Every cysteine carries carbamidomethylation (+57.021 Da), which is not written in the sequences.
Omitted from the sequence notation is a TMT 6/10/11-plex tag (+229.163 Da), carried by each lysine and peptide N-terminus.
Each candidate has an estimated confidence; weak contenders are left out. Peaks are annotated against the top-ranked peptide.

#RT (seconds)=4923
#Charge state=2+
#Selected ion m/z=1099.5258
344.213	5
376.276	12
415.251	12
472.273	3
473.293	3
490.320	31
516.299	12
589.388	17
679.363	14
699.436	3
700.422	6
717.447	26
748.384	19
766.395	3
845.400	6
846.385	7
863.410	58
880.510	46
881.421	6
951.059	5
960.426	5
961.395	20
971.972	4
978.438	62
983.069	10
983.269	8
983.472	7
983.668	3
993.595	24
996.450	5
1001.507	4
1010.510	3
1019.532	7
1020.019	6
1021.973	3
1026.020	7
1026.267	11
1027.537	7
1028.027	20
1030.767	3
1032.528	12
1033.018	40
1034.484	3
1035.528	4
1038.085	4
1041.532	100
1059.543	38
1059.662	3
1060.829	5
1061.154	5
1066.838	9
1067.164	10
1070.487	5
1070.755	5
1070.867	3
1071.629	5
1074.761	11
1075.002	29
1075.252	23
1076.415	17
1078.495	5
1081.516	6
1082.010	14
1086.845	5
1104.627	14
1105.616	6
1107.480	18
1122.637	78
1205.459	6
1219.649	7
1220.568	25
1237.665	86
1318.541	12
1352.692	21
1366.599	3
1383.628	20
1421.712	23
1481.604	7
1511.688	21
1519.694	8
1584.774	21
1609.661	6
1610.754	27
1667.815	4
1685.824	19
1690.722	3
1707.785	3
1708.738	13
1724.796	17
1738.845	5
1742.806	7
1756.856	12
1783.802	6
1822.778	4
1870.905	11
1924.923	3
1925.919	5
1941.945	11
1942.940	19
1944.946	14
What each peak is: {"y8": 1237.67, "y7": 1122.64, "b7-H3PO4": 978.44, "b6-H3PO4": 863.41, "y5": 880.51, "y2": 490.32, "b12-H3PO4": 1610.75, "y4": 717.45, "b9-H3PO4": 1220.57, "y6": 993.60, "y10-H3PO4": 1421.71, "y9": 1352.69, "y11-H3PO4": 1584.77, "b11-H3PO4": 1511.69, "b10-H3PO4": 1383.63, "b6": 961.40, "b5-H3PO4": 748.38, "y12-H3PO4": 1685.82, "b8-H3PO4": 1107.48, "b7": 1076.42, "b13-H3PO4": 1724.80, "y3": 589.39, "b4": 679.36, "y7-H2O": 1104.63, "b12": 1708.74, "b9": 1318.54, "y13-H3PO4": 1756.86, "b3": 516.30, "b2": 415.25, "y1": 376.28, "y10": 1519.69, "b10": 1481.60, "y8-H2O": 1219.65, "y12": 1783.80, "b8": 1205.46, "y4-NH3": 700.42, "y7-NH3": 1105.62, "b11": 1609.66, "b1": 344.21, "b13": 1822.78, "y2-NH3": 473.29, "y4-H2O": 699.44, "b12-H2O": 1690.72}
Candidate sequences:
1. NATYS[Phospho]DDEIYQVNK (0.99)
Modifications: phosphorylation on S5 | Calculated monoisotopic mass: 2197.0346 Da | Bond coverage: 13 of 13 | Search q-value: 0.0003 | Source protein: BOS complex subunit TMEM147 (PF3D7_1007000, Q8IJX1) | Position in protein: 235-248 | Taxon: Plasmodium falciparum | Observed mass: 2197.037 Da

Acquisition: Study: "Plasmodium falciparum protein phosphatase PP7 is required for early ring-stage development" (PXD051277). The origin of the sample is Plasmodium falciparum 3D7. Protease for the digest: trypsin. How were the spectra acquired? On Orbitrap Eclipse, using CID.